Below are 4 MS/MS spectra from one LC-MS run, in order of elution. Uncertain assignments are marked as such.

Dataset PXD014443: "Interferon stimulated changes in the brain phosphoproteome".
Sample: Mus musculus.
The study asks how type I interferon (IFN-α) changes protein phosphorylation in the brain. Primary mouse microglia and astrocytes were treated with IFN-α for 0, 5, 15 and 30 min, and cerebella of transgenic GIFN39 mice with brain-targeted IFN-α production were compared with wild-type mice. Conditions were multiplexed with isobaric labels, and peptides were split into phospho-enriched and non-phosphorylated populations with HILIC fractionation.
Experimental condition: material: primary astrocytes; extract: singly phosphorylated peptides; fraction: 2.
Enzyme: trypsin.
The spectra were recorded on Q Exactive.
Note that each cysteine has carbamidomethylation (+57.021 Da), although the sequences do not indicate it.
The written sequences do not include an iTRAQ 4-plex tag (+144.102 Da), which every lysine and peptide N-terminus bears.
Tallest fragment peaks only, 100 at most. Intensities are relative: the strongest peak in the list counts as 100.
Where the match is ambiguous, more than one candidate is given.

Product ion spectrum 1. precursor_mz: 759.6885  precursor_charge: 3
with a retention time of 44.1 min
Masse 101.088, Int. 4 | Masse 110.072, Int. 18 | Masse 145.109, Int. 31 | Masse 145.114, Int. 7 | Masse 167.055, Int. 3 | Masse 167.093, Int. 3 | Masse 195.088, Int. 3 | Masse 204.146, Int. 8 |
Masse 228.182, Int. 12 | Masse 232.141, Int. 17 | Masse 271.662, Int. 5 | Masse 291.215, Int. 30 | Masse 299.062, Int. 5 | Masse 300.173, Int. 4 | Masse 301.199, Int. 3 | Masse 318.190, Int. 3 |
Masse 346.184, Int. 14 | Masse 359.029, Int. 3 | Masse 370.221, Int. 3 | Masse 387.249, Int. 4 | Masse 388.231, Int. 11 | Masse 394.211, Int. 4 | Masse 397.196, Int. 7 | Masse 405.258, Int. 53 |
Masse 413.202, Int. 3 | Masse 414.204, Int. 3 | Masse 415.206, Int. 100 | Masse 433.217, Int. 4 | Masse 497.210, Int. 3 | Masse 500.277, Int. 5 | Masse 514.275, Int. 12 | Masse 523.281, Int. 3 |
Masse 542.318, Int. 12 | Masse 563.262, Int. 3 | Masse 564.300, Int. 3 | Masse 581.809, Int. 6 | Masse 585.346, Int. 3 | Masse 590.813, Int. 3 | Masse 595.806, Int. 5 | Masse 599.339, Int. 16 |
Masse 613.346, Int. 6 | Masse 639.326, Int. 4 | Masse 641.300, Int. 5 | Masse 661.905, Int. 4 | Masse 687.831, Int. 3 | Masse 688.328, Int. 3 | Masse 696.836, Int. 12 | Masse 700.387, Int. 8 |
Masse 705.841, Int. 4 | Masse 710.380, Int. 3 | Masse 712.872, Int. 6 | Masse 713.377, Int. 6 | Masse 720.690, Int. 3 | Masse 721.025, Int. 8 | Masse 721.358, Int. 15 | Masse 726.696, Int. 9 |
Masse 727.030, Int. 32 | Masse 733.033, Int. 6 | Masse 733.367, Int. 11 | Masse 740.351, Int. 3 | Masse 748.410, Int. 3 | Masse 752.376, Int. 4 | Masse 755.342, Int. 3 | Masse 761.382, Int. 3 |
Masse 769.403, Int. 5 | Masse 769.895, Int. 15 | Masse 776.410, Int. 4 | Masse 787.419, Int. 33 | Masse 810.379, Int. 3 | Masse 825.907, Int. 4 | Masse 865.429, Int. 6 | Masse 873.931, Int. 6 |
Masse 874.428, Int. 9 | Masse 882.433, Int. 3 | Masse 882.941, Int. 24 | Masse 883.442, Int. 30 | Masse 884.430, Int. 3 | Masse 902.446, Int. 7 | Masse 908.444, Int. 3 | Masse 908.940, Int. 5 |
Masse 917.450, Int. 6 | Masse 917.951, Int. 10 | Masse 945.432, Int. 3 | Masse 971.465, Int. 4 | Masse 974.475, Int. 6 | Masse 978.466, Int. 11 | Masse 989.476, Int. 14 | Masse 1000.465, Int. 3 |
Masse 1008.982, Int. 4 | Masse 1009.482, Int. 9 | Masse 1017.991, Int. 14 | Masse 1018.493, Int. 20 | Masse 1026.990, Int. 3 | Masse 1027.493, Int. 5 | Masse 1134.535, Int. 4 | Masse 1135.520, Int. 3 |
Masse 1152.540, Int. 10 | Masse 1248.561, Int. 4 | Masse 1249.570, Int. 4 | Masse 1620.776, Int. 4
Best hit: SNS[+79.9663]PENKYSDSTGHNK
Match probability: 99%
Matched intensity: 71% | Organism: Mus musculus | Order taken from the database: P4-E5
Interpreted peaks: 291.215 -> y1, 405.258 -> y2, 542.318 -> y3, 271.662 -> y3 2+, 599.339 -> y4, 300.173 -> y4 2+, 700.387 -> y5, 787.419 -> y6, 394.211 -> y6 2+, 902.446 -> y7, 989.476 -> y8, 1152.540 -> y9, 712.872 -> y10 2+, 769.895 -> y11 2+, 882.941 -> y13 2+, 232.141 -> b1, 346.184 -> b2, 563.262 -> b7 2+, 387.249 -> y2-H2O, 388.231 -> y2-NH3, 769.403 -> y6-H2O, 884.430 -> y7-H2O, 971.465 -> y8-H2O, 1134.535 -> y9-H2O, 1135.520 -> y9-NH3, 761.382 -> y11-NH3 2+, 825.907 -> y12-NH3 2+, 873.931 -> y13-H2O 2+, 874.428 -> y13-NH3 2+, 917.450 -> y14-H3PO4 2+, 974.475 -> y15-H3PO4 2+, 415.206 -> b3-H3PO4, 641.300 -> b5-H3PO4, 755.342 -> b6-H3PO4, 514.275 -> b7-H3PO4 2+, 595.806 -> b8-H3PO4 2+, 639.326 -> b9-H3PO4 2+, 696.836 -> b10-H3PO4 2+, 740.351 -> b11-H3PO4 2+, 204.146 -> a1, 318.190 -> a2, 727.030 -> precursor-H3PO4 3+, 167.093 -> int. GH-CO, 195.088 -> int. GH, 613.346 -> int. PENK, 776.410 -> int. PENKY, 110.072 -> Imm-H, 145.109 -> tag ion, 713.377 -> y10 2+ isotope, 883.442 -> y13 2+ isotope, 917.951 -> y14-H3PO4 2+ isotope

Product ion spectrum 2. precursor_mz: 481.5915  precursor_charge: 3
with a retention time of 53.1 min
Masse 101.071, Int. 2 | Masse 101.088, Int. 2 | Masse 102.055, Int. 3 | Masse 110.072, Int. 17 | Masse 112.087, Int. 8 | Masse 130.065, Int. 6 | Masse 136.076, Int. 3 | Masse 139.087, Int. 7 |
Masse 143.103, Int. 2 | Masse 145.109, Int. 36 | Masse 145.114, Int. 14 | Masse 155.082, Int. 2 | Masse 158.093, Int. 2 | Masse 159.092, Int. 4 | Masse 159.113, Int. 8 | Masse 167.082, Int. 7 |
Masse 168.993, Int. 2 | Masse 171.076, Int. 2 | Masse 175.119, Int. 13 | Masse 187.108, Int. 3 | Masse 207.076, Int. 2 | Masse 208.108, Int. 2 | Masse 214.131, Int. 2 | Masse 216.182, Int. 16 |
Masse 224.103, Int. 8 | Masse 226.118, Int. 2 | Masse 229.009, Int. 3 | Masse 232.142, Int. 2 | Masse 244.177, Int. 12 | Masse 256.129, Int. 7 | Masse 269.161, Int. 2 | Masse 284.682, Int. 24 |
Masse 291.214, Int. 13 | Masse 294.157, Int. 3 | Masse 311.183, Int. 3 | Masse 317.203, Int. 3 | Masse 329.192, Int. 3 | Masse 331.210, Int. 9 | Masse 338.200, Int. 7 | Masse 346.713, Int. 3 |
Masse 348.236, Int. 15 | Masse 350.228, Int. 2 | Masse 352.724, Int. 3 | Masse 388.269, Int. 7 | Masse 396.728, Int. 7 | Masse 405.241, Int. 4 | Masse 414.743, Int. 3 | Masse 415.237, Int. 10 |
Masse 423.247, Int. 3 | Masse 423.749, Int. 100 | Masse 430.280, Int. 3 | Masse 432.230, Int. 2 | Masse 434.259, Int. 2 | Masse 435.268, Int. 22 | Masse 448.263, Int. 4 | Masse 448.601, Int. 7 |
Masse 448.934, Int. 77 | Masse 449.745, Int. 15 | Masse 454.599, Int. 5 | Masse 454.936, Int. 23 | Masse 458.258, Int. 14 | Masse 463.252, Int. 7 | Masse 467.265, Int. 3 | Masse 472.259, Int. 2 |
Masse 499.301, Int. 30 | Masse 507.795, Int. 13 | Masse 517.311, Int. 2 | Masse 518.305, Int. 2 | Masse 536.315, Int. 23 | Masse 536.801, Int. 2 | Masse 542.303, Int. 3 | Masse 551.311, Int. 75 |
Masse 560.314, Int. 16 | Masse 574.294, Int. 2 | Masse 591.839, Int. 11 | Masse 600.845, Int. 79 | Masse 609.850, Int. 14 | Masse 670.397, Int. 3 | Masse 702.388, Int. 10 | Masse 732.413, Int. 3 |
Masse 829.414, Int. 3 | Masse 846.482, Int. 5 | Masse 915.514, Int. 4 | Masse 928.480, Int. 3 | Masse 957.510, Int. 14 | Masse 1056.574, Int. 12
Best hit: VSVS[+79.9663]PGRTSGK
Match probability: 99%
Matched intensity: 56% | Organism: Mus musculus | Order taken from the database: P5-G6
Interpreted peaks: 291.214 -> y1, 348.236 -> y2, 435.268 -> y3, 536.315 -> y4, 346.713 -> y5 2+, 846.482 -> y7, 423.749 -> y7 2+, 244.177 -> b1, 331.210 -> b2, 430.280 -> b3, 518.305 -> y4-H2O, 338.200 -> y5-NH3 2+, 732.413 -> y6-NH3, 414.743 -> y7-H2O 2+, 415.237 -> y7-NH3 2+, 915.514 -> y8-H3PO4, 458.258 -> y8-H3PO4 2+, 507.795 -> y9-H3PO4 2+, 551.311 -> y10-H3PO4 2+, 499.301 -> b4-H3PO4, 405.241 -> b7-H3PO4 2+, 216.182 -> a1, 448.934 -> precursor-H3PO4 3+, 155.082 -> int. PG, 159.113 -> int. SV-CO, 187.108 -> int. SV, 214.131 -> int. GR, 311.183 -> int. PGR, 112.087 -> Imm-R-NH3, 145.109 -> tag ion

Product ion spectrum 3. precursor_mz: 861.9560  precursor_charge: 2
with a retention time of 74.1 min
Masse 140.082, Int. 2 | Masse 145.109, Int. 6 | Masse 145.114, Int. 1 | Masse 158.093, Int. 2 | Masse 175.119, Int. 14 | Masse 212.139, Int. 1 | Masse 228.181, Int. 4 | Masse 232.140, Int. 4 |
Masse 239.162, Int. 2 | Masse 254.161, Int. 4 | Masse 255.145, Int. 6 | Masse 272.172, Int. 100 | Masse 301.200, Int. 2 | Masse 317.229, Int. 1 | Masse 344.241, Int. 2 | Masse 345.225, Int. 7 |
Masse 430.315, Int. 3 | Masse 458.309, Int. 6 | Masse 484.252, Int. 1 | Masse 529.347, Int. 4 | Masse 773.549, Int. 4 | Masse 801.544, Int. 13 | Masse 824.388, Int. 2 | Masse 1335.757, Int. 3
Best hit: SILAKPSSS[+79.9663]PDPR
Match probability: 60%
Close rivals: SILAKPS[+79.9663]SSPDPR (20%); SILAKPSS[+79.9663]SPDPR (15%)
Positional isomers that this scan does not fully resolve.
Organism: Mus musculus
Interpreted peaks for the leading candidate: 175.119 -> y1, 272.172 -> y2, 484.252 -> y4, 232.140 -> b1, 345.225 -> b2, 458.309 -> b3, 529.347 -> b4, 801.544 -> b5, 158.093 -> y1-NH3, 254.161 -> y2-H2O, 255.145 -> y2-NH3, 824.388 -> y8-H3PO4, 317.229 -> a2, 430.315 -> a3, 773.549 -> a5, 344.241 -> int. AK, 145.109 -> tag ion

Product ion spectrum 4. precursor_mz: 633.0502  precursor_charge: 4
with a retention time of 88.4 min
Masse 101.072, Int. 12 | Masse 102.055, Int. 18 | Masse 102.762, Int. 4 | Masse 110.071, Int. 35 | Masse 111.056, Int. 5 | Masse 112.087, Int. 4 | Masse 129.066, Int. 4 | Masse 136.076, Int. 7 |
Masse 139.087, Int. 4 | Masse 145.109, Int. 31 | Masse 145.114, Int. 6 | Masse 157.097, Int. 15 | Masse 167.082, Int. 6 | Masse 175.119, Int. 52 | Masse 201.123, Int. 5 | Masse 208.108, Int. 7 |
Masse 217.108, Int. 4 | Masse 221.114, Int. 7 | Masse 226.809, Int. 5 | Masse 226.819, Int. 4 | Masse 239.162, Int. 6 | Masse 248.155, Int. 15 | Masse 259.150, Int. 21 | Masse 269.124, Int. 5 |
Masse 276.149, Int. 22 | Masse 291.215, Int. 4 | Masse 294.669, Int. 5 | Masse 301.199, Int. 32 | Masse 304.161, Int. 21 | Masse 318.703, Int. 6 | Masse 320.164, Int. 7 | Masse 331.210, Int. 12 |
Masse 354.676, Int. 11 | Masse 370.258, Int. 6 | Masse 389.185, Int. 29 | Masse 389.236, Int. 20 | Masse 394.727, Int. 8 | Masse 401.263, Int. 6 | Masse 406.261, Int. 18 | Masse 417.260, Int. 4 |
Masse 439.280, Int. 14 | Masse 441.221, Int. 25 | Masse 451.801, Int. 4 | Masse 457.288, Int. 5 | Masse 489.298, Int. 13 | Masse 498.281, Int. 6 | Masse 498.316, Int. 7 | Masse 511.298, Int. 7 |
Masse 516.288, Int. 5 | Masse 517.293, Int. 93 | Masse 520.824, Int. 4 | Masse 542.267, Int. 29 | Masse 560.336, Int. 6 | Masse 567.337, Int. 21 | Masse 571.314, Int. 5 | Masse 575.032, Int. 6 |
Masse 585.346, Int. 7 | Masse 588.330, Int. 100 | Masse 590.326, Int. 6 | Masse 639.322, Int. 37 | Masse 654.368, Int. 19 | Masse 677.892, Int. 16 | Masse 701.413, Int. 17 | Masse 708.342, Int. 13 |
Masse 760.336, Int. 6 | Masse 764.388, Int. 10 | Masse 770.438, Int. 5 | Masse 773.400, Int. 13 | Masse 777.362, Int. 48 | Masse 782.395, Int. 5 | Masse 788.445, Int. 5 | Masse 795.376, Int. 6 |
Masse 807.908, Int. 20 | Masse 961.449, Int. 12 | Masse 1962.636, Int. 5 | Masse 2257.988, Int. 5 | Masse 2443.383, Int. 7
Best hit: MLQAISPKQS[+79.9663]PSSS[+79.9663]PTHER
Match probability: 90%
Matched intensity: 61% | Organism: Mus musculus | Order taken from the database: P7-S14
Interpreted peaks: 175.119 -> y1, 304.161 -> y2, 441.221 -> y3, 221.114 -> y3 2+, 542.267 -> y4, 639.322 -> y5, 320.164 -> y5 2+, 276.149 -> b1, 389.236 -> b2, 517.293 -> b3, 588.330 -> b4, 701.413 -> b5, 788.445 -> b6, 708.342 -> y6-H3PO4, 354.676 -> y6-H3PO4 2+, 795.376 -> y7-H3PO4, 770.438 -> b6-H2O, 677.892 -> b10-H3PO4 2+, 248.155 -> a1, 489.298 -> a3, 560.336 -> a4, 201.123 -> int. IS, 370.258 -> int. PK, 401.263 -> int. KQ, 439.280 -> int. SPK-H2O, 457.288 -> int. SPK, 498.316 -> int. PKQ, 585.346 -> int. SPKQ, 101.072 -> Imm-Q, 102.055 -> Imm-E, 110.071 -> Imm-H, 112.087 -> Imm-R-NH3, 145.109 -> tag ion